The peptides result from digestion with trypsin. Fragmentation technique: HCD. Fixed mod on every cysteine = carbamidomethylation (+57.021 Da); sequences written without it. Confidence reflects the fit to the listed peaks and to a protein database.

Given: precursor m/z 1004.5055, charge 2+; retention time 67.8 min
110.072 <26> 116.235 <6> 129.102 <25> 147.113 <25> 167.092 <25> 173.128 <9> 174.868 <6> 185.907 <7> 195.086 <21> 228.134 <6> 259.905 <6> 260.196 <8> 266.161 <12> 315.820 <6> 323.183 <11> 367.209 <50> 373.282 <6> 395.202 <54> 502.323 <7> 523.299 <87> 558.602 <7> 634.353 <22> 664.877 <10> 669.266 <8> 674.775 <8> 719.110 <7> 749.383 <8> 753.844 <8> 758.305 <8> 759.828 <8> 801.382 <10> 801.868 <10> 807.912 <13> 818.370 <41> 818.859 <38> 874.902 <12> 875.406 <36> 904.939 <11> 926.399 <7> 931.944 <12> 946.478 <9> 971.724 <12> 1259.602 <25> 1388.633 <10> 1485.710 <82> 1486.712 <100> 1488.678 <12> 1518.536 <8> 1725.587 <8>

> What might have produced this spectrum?
SIGHKPEPTDEEWELIK (confidence 99%)

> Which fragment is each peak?
1486.712 [y12 isotope]; 523.299 [b5]; 1485.710 [y12]; 395.202 [b4]; 367.209 [a4]; 818.370 [b14++]; 110.072 [immonium H]; 147.113 [y1]; 167.092 [internal GH-CO]; 129.102 [y1-H2O]; 1259.602 [y10]; 195.086 [internal GH]; 266.161 [internal HK]; 874.902 [b15++]; 1488.678 [b13-H2O]; 323.183 [internal GHK]; 1388.633 [y11]; 173.128 [a2]; 946.478 [y7]; 260.196 [y2]; 753.844 [b13++]; 749.383 [b7]; 669.266 [internal PEPTDE]; 502.323 [y4]; 373.282 [y3]

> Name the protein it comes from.
Thyroid hormone receptor beta (THRB, P10828), residues 207 to 223.